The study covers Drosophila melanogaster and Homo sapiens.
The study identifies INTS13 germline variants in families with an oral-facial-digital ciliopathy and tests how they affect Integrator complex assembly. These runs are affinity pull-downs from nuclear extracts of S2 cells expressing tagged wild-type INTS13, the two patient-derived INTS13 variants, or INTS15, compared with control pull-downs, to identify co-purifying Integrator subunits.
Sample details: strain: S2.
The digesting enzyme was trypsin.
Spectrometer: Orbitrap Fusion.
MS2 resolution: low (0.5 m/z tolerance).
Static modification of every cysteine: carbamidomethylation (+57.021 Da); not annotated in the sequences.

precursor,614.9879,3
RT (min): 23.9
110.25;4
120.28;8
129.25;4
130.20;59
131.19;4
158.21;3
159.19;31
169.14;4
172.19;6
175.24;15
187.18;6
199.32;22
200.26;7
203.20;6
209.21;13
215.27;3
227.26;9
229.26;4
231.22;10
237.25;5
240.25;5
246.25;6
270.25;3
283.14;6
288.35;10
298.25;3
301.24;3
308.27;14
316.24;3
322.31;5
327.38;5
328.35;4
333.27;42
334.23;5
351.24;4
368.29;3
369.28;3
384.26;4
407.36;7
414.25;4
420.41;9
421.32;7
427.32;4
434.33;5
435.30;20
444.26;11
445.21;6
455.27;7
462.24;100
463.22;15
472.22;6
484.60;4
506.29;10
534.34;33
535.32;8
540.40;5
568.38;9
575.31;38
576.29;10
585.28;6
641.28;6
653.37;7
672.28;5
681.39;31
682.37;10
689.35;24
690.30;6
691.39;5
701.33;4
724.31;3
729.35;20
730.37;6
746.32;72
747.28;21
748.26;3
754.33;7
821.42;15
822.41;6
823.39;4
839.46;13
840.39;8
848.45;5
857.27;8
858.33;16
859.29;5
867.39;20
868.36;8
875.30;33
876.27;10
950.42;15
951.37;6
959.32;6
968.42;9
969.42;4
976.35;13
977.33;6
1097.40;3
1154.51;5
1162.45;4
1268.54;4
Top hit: LIAHVFWTEGNIESAR, probability 99%
Formula: C84H127N23O24 | Theoretical neutral mass: 1841.9424 Da | Backbone bonds with an ion: 14 of 15 | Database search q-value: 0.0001 | Taxon: Drosophila melanogaster | Observed mass: 1841.942 Da | Residues whose order the peaks leave open: none
Fragment ions: 159.19 is Imm-W; 175.24 is y1; 209.21 is b2-H2O or b4-H2O^2+; 227.26 is b2; 246.25 is y2; 270.25 is a3; 288.35 is y5^2+; 298.25 is b3; 333.27 is y3; 435.30 is b4; 444.26 is y4-H2O; 462.24 is y4; 463.22 is y4 isotope; 506.29 is a5; 534.34 is b5; 535.32 is b5 isotope; 575.31 is y5; 576.29 is y5 isotope; 672.28 is y6-NH3; 681.39 is b6; 682.37 is b6 isotope; 689.35 is y6; 690.30 is y6 isotope; 729.35 is y7-NH3; 730.37 is y7-NH3 isotope; 746.32 is y7; 747.28 is y7 isotope; 839.46 is a7; 867.39 is b7; 868.36 is b7 isotope; 875.30 is y8; 876.27 is y8 isotope; 968.42 is b8; 969.42 is b8 isotope; 976.35 is y9; 977.33 is y9 isotope; 1154.51 is b10; 1162.45 is y10; 1268.54 is b11